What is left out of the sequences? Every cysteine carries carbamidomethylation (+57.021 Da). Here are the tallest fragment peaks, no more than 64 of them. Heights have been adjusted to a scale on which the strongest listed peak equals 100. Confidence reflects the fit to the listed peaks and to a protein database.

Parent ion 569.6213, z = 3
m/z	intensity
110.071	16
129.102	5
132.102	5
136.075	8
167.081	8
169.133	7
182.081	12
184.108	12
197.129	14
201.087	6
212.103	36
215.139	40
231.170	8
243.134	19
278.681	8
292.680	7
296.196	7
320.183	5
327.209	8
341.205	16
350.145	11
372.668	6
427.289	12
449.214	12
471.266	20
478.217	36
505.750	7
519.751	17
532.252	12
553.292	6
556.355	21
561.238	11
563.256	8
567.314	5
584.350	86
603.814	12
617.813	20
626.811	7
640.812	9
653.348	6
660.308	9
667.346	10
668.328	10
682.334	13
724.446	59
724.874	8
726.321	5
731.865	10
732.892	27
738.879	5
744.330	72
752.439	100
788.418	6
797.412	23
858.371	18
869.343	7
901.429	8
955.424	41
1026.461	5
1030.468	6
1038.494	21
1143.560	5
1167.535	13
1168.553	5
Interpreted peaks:
Imm-H: 110.071
Imm-Y: 136.075
y1: 182.081
int PN-28: 184.108
int PN: 212.103
b5^2+: 292.680
b6^2+: 341.205
int PDH: 350.145
y7^2+: 372.668
int PDHV: 449.214
b4: 471.266
y9^2+: 478.217
y5: 532.252
a5: 556.355
int PNPDH: 561.238
int PDHVGG: 563.256
b5: 584.350
int PNPDHV: 660.308
a7: 724.446
y7-18: 726.321
y7: 744.330
b7: 752.439
y8: 858.371
y9: 955.424
y10: 1026.461
Candidates:
#1 SRINLPAPNPDHVGGY 90%
Modifications: none; Theoretical neutral mass: 1705.8536 Da; Share of listed intensity explained: 60%; Protein's organism: Homo sapiens; Neutral mass: 1705.842 Da; Order not shown by the fragments: S1-N4, P10-D11, H12-G15

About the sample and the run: Organism of origin: Homo sapiens. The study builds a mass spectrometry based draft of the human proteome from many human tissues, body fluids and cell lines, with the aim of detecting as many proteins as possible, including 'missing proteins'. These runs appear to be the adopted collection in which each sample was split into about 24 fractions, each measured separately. Fragmentation was done with HCD.